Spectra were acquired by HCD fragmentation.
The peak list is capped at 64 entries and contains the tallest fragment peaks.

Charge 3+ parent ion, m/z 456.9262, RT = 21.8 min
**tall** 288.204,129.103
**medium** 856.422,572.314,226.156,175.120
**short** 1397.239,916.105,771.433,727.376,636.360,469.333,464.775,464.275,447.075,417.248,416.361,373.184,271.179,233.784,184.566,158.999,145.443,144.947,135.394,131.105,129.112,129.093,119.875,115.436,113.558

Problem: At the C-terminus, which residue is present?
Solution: R (arginine).

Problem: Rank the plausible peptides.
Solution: PKTDRPKEEIR - 0.99

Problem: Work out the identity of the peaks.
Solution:
175.120: y1
226.156: b2
271.179: y2-NH3
288.204: y2
373.184: internal-TDR
417.248: y3
464.275: y7 2+
464.775: y7 2+ iso1
572.314: y9 2+
636.360: y10 2+
771.433: y6

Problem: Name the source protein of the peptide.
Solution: RING-type E3 ubiquitin-protein ligase PPIL2 (PPIL2, Q13356), residues 417 to 427.

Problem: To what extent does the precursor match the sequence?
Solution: The mass error is +3.4 ppm, as the calculated m/z is 456.9246.

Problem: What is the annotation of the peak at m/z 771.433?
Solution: m/z 771.433 represents y6, namely the last 6 residues (PKEEIR), charge 1+.

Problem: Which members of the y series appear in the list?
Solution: y1, y2, y3, y6, y7, y9 and y10.